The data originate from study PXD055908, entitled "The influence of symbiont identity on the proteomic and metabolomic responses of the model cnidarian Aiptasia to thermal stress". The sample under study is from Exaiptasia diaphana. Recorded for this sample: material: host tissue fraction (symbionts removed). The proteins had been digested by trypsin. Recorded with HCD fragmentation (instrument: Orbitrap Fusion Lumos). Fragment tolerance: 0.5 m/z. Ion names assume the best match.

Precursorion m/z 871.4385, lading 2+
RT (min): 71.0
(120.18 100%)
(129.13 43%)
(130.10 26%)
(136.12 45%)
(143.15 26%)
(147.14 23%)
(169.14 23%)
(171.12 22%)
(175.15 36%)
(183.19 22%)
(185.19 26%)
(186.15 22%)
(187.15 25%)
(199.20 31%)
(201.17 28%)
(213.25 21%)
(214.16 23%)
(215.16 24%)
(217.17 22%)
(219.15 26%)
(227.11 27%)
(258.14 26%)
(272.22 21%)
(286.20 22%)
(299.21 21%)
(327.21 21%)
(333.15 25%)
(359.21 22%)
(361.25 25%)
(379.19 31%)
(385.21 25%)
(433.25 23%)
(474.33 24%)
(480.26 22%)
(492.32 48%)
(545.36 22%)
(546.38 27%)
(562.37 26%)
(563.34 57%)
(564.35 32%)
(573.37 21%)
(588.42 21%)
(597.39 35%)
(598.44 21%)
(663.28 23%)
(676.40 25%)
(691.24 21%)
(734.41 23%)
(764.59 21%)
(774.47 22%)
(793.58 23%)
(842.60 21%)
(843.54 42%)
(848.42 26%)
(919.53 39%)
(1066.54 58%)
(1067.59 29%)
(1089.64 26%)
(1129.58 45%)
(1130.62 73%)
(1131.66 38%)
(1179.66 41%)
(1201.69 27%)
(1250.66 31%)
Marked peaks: imm. F (120.18), y1-H2O (129.13), y1 (147.14), b2-H2O (214.16), y2-NH3 (217.17), b3-H2O (361.25), b3 (379.19), y4 (433.25), b4-H2O (474.33), b4 (492.32), b5-H2O (545.36), y5 (562.37), b5 (563.34), y6 (663.28), b6 (676.40), y7 (734.41), y8 (848.42), y9 (919.53), y10 (1066.54), y10 iso1 (1067.59), y11 (1179.66), y12 (1250.66)
Sequence: (cam)-SSFLAIFANATEQASK [60%]; alternatively other [40%]
Precursor neutral mass: 1740.862 Da